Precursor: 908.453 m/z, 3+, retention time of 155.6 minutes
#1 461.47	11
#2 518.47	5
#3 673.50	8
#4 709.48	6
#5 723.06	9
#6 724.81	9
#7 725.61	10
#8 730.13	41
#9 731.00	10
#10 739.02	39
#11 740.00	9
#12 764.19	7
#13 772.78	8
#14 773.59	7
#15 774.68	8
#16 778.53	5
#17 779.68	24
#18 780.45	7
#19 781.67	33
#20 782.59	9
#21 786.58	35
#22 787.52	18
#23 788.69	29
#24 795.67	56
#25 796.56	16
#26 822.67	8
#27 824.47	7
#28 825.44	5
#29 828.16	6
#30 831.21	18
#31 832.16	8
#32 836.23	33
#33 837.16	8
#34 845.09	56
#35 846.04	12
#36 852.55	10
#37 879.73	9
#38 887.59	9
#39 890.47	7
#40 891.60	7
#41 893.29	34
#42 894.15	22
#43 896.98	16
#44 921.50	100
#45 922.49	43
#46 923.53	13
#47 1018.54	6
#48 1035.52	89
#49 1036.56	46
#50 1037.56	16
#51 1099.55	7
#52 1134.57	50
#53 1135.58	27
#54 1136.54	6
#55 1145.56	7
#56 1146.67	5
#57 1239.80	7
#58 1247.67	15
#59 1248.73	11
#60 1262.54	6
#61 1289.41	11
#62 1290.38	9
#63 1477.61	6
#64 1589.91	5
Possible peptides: {"C[Pyro-carbamidomethyl]KDDVFTHLYTLIVNPDNSYVVK": "medium, 80%", "something unlisted": "very low, 20%"}
Annotation: 461.47 y(8)++, 518.47 y(9)++, 673.50 b(11)-H2O++, 709.48 y(6), 730.13 b(12)-H2O++ or b(6)-H2O, 739.02 b(12)++, 786.58 b(13)-H2O++, 795.67 b(13)++, 824.47 y(7), 831.21 b(7)-H2O, 832.16 b(7)-H2O 13C, 845.09 b(14)++, 921.50 y(8), 922.49 y(8) 13C, 1018.54 y(9)-NH3, 1035.52 y(9), 1036.56 y(9) 13C, 1099.55 b(9), 1134.57 y(10), 1135.58 y(10) 13C, 1239.80 b(21)++, 1247.67 y(11), 1248.73 y(11) 13C, 1262.54 b(10), 1289.41 b(22)++, 1589.91 b(13)

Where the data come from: The analysed material came from Magallana gigas. The sample: material: gill mitochondria; extract: phosphoprotein-enriched mitochondrial proteins. Enzymatic digestion was performed using trypsin. Fragmented by CID. Expect fragment mass errors of up to 0.5 m/z.